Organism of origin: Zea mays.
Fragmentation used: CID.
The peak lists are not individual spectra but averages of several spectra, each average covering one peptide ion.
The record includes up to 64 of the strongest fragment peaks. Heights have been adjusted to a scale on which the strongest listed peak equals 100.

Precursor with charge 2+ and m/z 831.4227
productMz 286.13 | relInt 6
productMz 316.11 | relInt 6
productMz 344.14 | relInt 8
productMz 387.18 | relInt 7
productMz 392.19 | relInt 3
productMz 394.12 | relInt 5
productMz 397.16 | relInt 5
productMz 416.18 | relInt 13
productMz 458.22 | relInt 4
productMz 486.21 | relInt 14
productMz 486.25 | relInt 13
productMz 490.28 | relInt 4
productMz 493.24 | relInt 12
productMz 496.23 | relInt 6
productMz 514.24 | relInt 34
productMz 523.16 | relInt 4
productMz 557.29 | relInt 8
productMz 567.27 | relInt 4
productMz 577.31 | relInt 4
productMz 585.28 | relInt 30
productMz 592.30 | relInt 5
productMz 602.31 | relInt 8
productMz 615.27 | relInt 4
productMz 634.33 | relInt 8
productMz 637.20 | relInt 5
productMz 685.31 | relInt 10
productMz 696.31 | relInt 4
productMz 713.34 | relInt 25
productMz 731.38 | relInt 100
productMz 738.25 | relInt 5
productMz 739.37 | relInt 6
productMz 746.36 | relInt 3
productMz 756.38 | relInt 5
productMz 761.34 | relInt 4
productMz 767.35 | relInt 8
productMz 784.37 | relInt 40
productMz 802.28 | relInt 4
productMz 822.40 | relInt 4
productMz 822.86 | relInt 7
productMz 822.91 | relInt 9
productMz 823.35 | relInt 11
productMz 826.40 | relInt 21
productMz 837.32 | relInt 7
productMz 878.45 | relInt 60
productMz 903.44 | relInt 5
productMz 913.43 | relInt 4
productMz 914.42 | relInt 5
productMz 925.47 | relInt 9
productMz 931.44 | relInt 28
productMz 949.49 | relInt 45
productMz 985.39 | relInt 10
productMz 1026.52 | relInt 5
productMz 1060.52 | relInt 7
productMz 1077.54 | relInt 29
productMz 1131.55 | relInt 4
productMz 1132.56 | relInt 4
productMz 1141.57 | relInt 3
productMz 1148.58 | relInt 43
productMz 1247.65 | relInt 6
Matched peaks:
y4 490.28
y5 +S 577.31
y6 +G 634.33
y7 +P 731.38
y8 +F 878.45
y9 +A 949.49
y10 +Q 1077.54
y11 +A 1148.58
y12 +V 1247.65
y14²⁺ +DE 746.36
b3 +VAD 286.13
b5 +EV 514.24
b6 +A 585.28
b7 +Q 713.34
b8 +A 784.37
b9 +F 931.44
y10-NH3 1060.52
y11-NH3 1131.55
b4-H2O 397.16
b5-H2O 496.23
b6-H2O 567.27
b7-NH3 696.31
b8-NH3 767.35
b9-H2O 913.43
b9-NH3 914.42
a5 486.25
a6 557.29
a8 756.38
a9 903.44
p-H2O²⁺ 822.40
p-NH3²⁺ 822.91
internal-ADE 316.11
internal-DEV 344.14
y11-NH3+i 1132.56
Suggested sequence: VADEVAQAFPGSETLK [99%]
Chemical formula: C73H116N18O26; Bonds covered: 11 of 15